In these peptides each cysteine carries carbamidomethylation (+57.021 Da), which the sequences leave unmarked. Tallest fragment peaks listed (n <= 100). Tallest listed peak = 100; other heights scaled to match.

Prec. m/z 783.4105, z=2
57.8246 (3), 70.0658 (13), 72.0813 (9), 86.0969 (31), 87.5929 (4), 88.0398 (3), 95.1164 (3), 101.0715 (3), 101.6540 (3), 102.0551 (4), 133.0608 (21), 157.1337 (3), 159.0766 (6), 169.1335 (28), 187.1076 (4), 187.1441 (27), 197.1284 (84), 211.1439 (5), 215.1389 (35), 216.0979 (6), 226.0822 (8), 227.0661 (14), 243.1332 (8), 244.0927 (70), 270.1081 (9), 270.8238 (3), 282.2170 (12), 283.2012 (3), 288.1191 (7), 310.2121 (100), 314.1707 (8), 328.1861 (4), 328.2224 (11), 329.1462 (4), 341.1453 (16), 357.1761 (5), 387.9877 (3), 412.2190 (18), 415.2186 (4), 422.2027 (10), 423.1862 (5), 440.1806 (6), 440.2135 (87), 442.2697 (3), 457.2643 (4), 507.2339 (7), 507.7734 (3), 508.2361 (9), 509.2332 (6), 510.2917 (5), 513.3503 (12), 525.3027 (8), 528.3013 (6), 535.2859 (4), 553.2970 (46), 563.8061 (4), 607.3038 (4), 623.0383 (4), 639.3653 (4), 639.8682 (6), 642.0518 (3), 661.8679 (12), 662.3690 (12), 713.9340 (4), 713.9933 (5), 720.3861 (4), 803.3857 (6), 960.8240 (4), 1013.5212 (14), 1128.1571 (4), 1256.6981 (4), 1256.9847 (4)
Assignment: DQPVIPLPEEVSSR - 0.90
Mass error: -2.1 ppm
Share of listed intensity explained: 55%
Cleavages seen: 5 of 13
Species: Cryptococcus neoformans
Stretches of unproven order: D1-Q2, P6-L7, P8-R14
What each peak is: Imm-P (70.0658); Imm-V (72.0813); Imm-L/I (86.0969); a1 (88.0398); Imm-Q (101.0715); Imm-E (102.0551); a2 (216.0979); b2-H2O (226.0822); b2-NH3 (227.0661); b2 (244.0927); internal PVI (310.2121); b3 (341.1453); a4 (412.2190); b4-H2O (422.2027); b4-NH3 (423.1862); b4 (440.2135); a5 (525.3027); b5-H2O (535.2859); b5 (553.2970); y10^2 (563.8061); y12^2 (661.8679); y12^2 iso1 (662.3690); y7 (803.3857); y9 (1013.5212)

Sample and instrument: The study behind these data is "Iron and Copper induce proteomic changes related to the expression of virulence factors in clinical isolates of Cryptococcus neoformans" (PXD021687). Source species: Cryptococcus neoformans VNI. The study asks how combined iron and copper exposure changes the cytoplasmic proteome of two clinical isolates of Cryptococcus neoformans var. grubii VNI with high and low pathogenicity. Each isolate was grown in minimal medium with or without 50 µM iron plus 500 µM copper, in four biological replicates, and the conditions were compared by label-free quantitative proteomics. Sample details: strain: clinical isolate 2807 (VNI); material: cytoplasmic protein extract of yeast cells; medium: minimal medium. Digest: trypsin. For these measurements the instrument was Q Exactive HF.